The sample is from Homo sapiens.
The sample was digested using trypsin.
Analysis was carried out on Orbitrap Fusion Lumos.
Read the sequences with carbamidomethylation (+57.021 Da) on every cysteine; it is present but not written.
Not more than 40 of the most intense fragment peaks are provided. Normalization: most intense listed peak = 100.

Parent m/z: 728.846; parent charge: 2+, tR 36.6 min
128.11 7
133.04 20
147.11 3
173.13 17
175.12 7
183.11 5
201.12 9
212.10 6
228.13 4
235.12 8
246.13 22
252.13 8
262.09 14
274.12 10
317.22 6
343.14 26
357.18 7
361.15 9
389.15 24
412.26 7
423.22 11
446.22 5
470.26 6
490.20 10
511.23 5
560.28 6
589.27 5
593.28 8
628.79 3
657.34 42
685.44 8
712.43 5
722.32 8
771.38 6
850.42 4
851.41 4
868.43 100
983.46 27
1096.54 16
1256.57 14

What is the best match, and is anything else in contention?
VTCLDPNPHFEK (secure, 99%)

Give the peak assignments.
{"133.04": "immonium C(cam)", "147.11": "y_1", "173.13": "a_2", "183.11": "b_2-18", "201.12": "b_2", "212.10": "int PN", "235.12": "int PH", "246.13": "int CL-28", "262.09": "int TC", "274.12": "int CL", "343.14": "b_3-18", "361.15": "b_3", "389.15": "int CLD", "423.22": "y_3", "446.22": "int PNPH", "490.20": "int TCLD", "511.23": "int PHFE", "560.28": "y_4", "589.27": "b_5", "593.28": "int PNPHF", "628.79": "y_10^2+", "657.34": "y_5", "722.32": "int PNPHFE", "771.38": "y_6", "850.42": "y_7-18", "851.41": "y_7-17", "868.43": "y_7", "983.46": "y_8", "1096.54": "y_9", "1256.57": "y_10"}

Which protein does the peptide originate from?
Thiol S-methyltransferase TMT1B (TMT1B, Q6UX53), residues 94 to 105.